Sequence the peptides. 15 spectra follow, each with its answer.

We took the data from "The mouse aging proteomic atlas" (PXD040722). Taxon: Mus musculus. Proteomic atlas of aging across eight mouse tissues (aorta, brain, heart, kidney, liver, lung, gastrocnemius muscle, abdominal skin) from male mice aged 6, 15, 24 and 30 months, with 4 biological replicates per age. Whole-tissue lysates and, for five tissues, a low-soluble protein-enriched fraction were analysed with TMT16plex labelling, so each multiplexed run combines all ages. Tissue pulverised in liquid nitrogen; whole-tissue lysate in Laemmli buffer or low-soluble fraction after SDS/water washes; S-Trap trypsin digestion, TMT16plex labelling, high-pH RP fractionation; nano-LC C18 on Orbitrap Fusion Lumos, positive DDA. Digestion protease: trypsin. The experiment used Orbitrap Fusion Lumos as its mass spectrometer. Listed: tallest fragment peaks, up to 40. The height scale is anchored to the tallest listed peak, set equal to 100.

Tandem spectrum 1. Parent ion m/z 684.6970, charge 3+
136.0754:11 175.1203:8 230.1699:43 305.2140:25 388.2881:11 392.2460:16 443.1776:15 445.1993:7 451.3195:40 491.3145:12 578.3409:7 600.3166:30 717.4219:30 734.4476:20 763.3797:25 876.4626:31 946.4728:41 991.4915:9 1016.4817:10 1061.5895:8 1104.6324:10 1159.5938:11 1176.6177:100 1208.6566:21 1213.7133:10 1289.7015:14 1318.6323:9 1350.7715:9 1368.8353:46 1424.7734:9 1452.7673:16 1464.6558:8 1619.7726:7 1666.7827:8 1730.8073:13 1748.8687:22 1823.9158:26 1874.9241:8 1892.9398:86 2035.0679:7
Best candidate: [+304.2071]-SVSRPTEDLYC[+45.9877]K[+304.2071]
Probability correct: 0.90
Explained peaks:
- y1, 451.3195
- y2, 600.3166
- y3, 763.3797
- y4, 876.4626
- y5, 991.4915
- y8, 1318.6323
- b1, 392.2460
- b2, 491.3145
- b3, 578.3409
- b4, 734.4476
- b7, 1061.5895
- b8, 1176.6177
- b9, 1289.7015
- b10, 1452.7673
- b4-NH3, 717.4219
- b8-NH3, 1159.5938
- a10, 1424.7734
- internal-PTED, 443.1776
- imm(Y), 136.0754
- intact tag, 305.2140

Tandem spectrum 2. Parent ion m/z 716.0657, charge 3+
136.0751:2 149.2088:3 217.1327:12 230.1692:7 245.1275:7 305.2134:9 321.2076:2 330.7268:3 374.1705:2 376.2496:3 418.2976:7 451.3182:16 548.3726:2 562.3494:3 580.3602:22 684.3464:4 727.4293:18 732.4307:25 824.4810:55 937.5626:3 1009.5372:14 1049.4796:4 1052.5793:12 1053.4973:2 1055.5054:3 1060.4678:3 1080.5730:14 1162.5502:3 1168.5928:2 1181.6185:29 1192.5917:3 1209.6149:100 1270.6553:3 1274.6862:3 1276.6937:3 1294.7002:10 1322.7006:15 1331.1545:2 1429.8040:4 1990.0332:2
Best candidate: [+304.2071]-RGVDYNAEIPFEK[+304.2071]
Probability correct: 0.99
Error: +1.7 ppm; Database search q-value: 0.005
Explained peaks:
- y1, 451.3182
- y2, 580.3602
- y3, 727.4293
- y4, 824.4810
- y5, 937.5626
- b4, 732.4307
- b6, 1009.5372
- b7, 1080.5730
- b8, 1209.6149
- b9, 1322.7006
- y2-H2O, 562.3494
- b8-NH3, 1192.5917
- a7, 1052.5793
- a8, 1181.6185
- a9, 1294.7002
- internal-PF-CO, 217.1327
- internal-PF, 245.1275
- internal-PFE, 374.1705
- imm(Y), 136.0751
- intact tag, 305.2134

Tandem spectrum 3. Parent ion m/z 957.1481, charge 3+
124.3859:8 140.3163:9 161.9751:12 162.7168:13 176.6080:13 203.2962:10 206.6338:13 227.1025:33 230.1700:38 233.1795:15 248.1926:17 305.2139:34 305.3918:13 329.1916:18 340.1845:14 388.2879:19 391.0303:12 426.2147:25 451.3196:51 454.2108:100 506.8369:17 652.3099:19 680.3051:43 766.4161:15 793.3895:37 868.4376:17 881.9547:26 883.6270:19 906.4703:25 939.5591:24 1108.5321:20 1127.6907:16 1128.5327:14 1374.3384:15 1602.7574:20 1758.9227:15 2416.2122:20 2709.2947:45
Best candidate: [+304.2071]-C[+45.9877]PEILSDESSSDEDEK[+304.2071]K[+304.2071]
Probability correct: 0.90
Explained peaks:
- y1, 451.3196
- y2, 883.6270
- y3^2+, 506.8369
- y4, 1127.6907
- y16, 2416.2122
- b1, 454.2108
- b3, 680.3051
- b4, 793.3895
- b5, 906.4703
- b7, 1108.5321
- a1, 426.2147
- a3, 652.3099
- internal-PE, 227.1025
- internal-PEI, 340.1845
- intact tag, 305.2139

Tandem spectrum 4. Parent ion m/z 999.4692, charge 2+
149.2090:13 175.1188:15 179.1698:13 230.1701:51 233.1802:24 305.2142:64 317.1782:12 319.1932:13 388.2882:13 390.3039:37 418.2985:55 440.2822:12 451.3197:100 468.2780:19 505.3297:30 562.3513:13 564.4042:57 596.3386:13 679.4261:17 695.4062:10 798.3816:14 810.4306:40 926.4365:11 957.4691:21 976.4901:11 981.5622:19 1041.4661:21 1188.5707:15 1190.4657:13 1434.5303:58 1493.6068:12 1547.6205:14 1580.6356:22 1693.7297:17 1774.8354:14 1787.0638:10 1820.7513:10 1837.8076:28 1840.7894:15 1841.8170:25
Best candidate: [+304.2071]-LSGC[+45.9877]SQDC[+45.9877]EDLK[+304.2071]
Probability correct: 0.90
Explained peaks:
- y1, 451.3197
- y2, 564.4042
- y3, 679.4261
- y5, 957.4691
- y10, 1493.6068
- y11, 1580.6356
- b1, 418.2985
- b2, 505.3297
- b3, 562.3513
- b5, 798.3816
- b6, 926.4365
- b7, 1041.4661
- b8, 1190.4657
- b10, 1434.5303
- b11, 1547.6205
- a1, 390.3039
- intact tag, 305.2142

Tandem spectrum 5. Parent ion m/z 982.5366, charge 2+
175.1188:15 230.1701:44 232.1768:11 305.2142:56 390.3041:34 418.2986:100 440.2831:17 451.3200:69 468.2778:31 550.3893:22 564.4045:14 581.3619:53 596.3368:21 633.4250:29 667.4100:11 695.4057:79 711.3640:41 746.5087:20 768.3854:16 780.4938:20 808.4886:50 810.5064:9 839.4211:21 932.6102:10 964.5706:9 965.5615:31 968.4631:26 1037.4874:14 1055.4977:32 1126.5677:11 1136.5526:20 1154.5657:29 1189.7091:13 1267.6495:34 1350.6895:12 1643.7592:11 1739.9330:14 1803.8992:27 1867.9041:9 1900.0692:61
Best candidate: [+304.2071]-YQDGAESVLM[+15.9949]VK[+304.2071]
Probability correct: 0.99
Error: +0.2 ppm; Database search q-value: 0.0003
Explained peaks:
- y1, 451.3200
- y2, 550.3893
- y4, 810.5064
- b1, 468.2778
- b2, 596.3368
- b3, 711.3640
- b4, 768.3854
- b5, 839.4211
- b6, 968.4631
- b7, 1055.4977
- b8, 1154.5657
- b9, 1267.6495
- y3-CH4SO, 633.4250
- y4-CH4SO, 746.5087
- y6-CH4SO, 932.6102
- y9-CH4SO, 1189.7091
- b7-H2O, 1037.4874
- b8-H2O, 1136.5526
- b10-CH4SO, 1350.6895
- a1, 440.2831
- a8, 1126.5677
- intact tag, 305.2142

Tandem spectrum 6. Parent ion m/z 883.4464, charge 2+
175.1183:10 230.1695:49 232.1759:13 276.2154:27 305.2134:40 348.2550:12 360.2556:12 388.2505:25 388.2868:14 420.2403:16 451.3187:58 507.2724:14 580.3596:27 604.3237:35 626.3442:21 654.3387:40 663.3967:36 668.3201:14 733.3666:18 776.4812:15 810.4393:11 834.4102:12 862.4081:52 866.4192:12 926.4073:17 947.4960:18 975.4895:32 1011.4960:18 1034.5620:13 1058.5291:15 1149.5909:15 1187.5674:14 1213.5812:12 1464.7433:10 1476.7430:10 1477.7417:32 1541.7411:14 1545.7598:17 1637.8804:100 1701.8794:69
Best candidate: [+304.2071]-M[+15.9949]TDEEIM[+15.9949]EK[+304.2071]
Probability correct: 0.90
Error: +0.7 ppm; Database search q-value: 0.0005
Explained peaks:
- y1, 451.3187
- y2, 580.3596
- y7, 1213.5812
- b3, 668.3201
- b5, 926.4073
- y3-CH4SO, 663.3967
- y4-CH4SO, 776.4812
- y6-CH4SO, 1034.5620
- y7-CH4SO, 1149.5909
- b3-CH4SO, 604.3237
- b4-CH4SO, 733.3666
- b5-CH4SO, 862.4081
- b6-CH4SO, 975.4895
- intact tag, 305.2134

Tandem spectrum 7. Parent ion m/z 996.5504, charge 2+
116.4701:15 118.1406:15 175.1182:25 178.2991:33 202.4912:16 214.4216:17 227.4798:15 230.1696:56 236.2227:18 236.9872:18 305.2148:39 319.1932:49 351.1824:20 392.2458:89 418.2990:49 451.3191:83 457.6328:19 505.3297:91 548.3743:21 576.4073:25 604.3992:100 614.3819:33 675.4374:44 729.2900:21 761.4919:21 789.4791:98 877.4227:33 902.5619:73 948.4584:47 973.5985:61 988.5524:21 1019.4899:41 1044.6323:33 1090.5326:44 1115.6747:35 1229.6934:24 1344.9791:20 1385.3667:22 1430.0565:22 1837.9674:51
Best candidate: [+304.2071]-SLVANLAAANC[+45.9877]YK[+304.2071]
Probability correct: 0.90
Explained peaks:
- y1, 451.3191
- y2, 614.3819
- y4, 877.4227
- y5, 948.4584
- y6, 1019.4899
- y7, 1090.5326
- b1, 392.2458
- b2, 505.3297
- b3, 604.3992
- b4, 675.4374
- b5, 789.4791
- b6, 902.5619
- b7, 973.5985
- b8, 1044.6323
- b9, 1115.6747
- a3, 576.4073
- intact tag, 305.2148

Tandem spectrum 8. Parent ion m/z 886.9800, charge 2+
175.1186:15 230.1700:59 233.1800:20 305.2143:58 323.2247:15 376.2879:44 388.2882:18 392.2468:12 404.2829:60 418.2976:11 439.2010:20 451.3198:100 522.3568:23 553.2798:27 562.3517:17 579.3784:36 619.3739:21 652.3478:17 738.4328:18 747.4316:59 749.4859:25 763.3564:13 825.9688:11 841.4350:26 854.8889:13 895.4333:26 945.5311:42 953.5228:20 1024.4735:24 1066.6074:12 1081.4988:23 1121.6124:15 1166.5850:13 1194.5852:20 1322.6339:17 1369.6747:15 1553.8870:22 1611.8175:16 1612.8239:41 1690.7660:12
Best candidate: [+304.2071]-VC[+45.9877]VNEEGIQK[+304.2071]
Probability correct: 0.90
Explained peaks:
- y1, 451.3198
- y2, 579.3784
- y4, 749.4859
- y7, 1121.6124
- y9, 1369.6747
- b1, 404.2829
- b2, 553.2798
- b3, 652.3478
- b5, 895.4333
- b6, 1024.4735
- b7, 1081.4988
- b8, 1194.5852
- b9, 1322.6339
- y2-NH3, 562.3517
- a1, 376.2879
- a8, 1166.5850
- intact tag, 305.2143

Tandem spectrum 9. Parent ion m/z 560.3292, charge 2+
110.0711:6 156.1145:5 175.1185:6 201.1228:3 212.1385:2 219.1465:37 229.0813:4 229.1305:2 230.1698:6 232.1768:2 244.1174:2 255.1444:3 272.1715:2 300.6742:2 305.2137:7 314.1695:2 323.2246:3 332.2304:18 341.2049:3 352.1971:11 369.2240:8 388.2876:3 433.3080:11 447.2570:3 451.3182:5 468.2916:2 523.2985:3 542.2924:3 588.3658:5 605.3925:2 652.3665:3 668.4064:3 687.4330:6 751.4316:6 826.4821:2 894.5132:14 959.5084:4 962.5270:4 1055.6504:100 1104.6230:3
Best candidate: [+304.2071]-M[+15.9949]VTVPPR
Probability correct: 0.90
Error: -0.4 ppm; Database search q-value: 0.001
Explained peaks:
- y1, 175.1185
- y2, 272.1715
- y3, 369.2240
- y4, 468.2916
- y6, 668.4064
- b3, 652.3665
- b4, 751.4316
- y2-NH3, 255.1444
- y3-NH3, 352.1971
- b3-CH4SO, 588.3658
- b4-CH4SO, 687.4330
- intact tag, 305.2137

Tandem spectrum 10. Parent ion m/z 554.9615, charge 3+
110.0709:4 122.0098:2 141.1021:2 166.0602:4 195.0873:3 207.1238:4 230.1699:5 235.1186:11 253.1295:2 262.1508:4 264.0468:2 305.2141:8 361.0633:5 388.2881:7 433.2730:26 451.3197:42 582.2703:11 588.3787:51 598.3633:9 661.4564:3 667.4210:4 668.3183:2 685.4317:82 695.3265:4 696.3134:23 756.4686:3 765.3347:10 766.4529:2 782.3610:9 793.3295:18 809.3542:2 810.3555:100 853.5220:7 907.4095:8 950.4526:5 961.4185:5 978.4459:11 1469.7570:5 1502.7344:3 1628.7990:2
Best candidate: [+304.2071]-QC[+45.9877]NNPAPHK[+304.2071]
Probability correct: 0.90
Explained peaks:
- y1, 451.3197
- y2, 588.3787
- y3, 685.4317
- y4, 756.4686
- y5, 853.5220
- b1, 433.2730
- b2, 582.2703
- b3, 696.3134
- b4, 810.3555
- b5, 907.4095
- b6, 978.4459
- y3-H2O, 667.4210
- b4-NH3, 793.3295
- b6-NH3, 961.4185
- a3, 668.3183
- a4, 782.3610
- a6, 950.4526
- internal-PH-CO, 207.1238
- internal-PH, 235.1186
- internal-C[+45.9877]N, 264.0468
- imm(H), 110.0709
- intact tag, 305.2141

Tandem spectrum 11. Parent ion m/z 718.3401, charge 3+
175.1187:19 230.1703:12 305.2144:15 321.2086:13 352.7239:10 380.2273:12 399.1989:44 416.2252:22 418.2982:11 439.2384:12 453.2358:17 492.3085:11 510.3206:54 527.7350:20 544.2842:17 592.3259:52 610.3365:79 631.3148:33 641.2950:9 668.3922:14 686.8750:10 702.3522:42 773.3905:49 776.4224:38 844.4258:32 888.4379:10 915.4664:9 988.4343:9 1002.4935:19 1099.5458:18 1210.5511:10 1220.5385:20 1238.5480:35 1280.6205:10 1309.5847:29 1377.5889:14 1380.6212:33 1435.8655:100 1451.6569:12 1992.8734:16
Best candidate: [+304.2071]-RAEDEC[+45.9877]PSAAAASGAPGSR
Probability correct: 0.90
Explained peaks:
- y1, 175.1187
- y4, 416.2252
- y6, 544.2842
- y7, 631.3148
- y8, 702.3522
- y9, 773.3905
- y10, 844.4258
- y11, 915.4664
- y12, 1002.4935
- y13, 1099.5458
- y15, 1377.5889
- b4, 776.4224
- b5^2+, 453.2358
- b6^2+, 527.7350
- b8, 1238.5480
- b9, 1309.5847
- b10, 1380.6212
- b11, 1451.6569
- y4-NH3, 399.1989
- b5-NH3, 888.4379
- b8-H2O, 1220.5385
- a8, 1210.5511
- intact tag, 305.2144

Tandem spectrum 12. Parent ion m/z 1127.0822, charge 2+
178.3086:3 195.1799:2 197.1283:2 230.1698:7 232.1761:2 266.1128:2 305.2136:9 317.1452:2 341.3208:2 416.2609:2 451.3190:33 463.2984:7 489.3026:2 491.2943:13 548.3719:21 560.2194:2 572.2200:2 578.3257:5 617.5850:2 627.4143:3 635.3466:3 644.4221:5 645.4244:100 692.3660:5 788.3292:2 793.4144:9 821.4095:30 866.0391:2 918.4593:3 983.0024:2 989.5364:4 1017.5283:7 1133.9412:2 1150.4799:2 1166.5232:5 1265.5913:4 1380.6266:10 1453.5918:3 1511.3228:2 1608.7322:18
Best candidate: [+304.2071]-WSGGEPVC[+45.9877]VDIDPPK[+304.2071]
Probability correct: 0.90
Explained peaks:
- y1, 451.3190
- y2, 548.3719
- y3, 645.4244
- b1, 491.2943
- b2, 578.3257
- b3, 635.3466
- b4, 692.3660
- b5, 821.4095
- b6, 918.4593
- b7, 1017.5283
- b8, 1166.5232
- b9, 1265.5913
- b10, 1380.6266
- b12, 1608.7322
- y3-H2O, 627.4143
- a1, 463.2984
- a5, 793.4144
- a7, 989.5364
- internal-PV, 197.1283
- internal-PVC[+45.9877]VD, 560.2194
- intact tag, 305.2136

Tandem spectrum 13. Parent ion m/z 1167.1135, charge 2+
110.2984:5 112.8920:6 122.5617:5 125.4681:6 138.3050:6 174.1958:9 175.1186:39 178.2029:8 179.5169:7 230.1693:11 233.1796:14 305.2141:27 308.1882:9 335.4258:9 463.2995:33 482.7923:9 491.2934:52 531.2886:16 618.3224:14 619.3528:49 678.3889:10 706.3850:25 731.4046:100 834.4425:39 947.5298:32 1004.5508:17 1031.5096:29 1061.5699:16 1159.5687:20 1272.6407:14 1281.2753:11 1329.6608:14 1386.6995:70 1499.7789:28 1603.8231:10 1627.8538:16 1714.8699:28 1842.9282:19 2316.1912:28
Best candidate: [+304.2071]-WQSQLGGLQGQDLSQVER
Probability correct: 0.99
Error: +1.2 ppm; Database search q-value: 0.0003
Explained peaks:
- y1, 175.1186
- y4, 531.2886
- y5, 618.3224
- y6, 731.4046
- y9, 1031.5096
- y10, 1159.5687
- y13, 1386.6995
- y14, 1499.7789
- y15, 1627.8538
- y16, 1714.8699
- y17, 1842.9282
- b1, 491.2934
- b2, 619.3528
- b3, 706.3850
- b4, 834.4425
- b5, 947.5298
- b6, 1004.5508
- b7, 1061.5699
- a1, 463.2995
- a3, 678.3889
- intact tag, 305.2141

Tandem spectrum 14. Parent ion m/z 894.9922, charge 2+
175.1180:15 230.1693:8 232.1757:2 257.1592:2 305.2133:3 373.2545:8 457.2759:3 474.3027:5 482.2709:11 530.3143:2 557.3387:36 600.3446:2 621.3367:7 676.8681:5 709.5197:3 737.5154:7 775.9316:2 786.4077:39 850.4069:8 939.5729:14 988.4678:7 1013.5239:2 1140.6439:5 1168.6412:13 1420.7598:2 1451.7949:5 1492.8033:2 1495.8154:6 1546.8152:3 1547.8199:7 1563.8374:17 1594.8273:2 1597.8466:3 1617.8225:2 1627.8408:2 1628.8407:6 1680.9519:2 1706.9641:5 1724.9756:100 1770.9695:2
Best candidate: [+304.2071]-K[+304.2071]SDGGDM[+15.9949]TVVR
Probability correct: 0.99
Error: +0.1 ppm; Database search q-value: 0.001
Explained peaks:
- y1, 175.1180
- y3, 373.2545
- y4, 474.3027
- y5, 621.3367
- y8, 850.4069
- b1, 737.5154
- b3, 939.5729
- b6, 1168.6412
- y2-NH3, 257.1592
- y4-NH3, 457.2759
- y5-CH4SO, 557.3387
- y8-CH4SO, 786.4077
- y10-CH4SO, 988.4678
- b9-CH4SO, 1451.7949
- b10-NH3, 1597.8466
- a1, 709.5197
- a6, 1140.6439
- intact tag, 305.2133

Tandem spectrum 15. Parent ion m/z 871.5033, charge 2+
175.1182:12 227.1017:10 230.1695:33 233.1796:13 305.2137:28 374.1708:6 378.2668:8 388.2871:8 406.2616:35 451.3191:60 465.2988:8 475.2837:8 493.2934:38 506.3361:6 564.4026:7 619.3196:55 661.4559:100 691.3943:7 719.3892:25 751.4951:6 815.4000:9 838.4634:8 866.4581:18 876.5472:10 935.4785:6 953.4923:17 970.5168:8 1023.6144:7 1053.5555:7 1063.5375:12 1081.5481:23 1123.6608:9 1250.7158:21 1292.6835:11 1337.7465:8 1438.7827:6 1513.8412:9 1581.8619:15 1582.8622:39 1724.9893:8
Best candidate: [+304.2071]-TSPEFSQPLK[+304.2071]
Probability correct: 0.99
Error: +0.8 ppm; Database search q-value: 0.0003
Explained peaks:
- y1, 451.3191
- y2, 564.4026
- y3, 661.4559
- y5, 876.5472
- y6, 1023.6144
- b1, 406.2616
- b2, 493.2934
- b4, 719.3892
- b5, 866.4581
- b6, 953.4923
- b7, 1081.5481
- b2-H2O, 475.2837
- b6-H2O, 935.4785
- b7-H2O, 1063.5375
- a1, 378.2668
- a2, 465.2988
- a4, 691.3943
- a5, 838.4634
- a7, 1053.5555
- internal-PE, 227.1017
- internal-PEF, 374.1708
- intact tag, 305.2137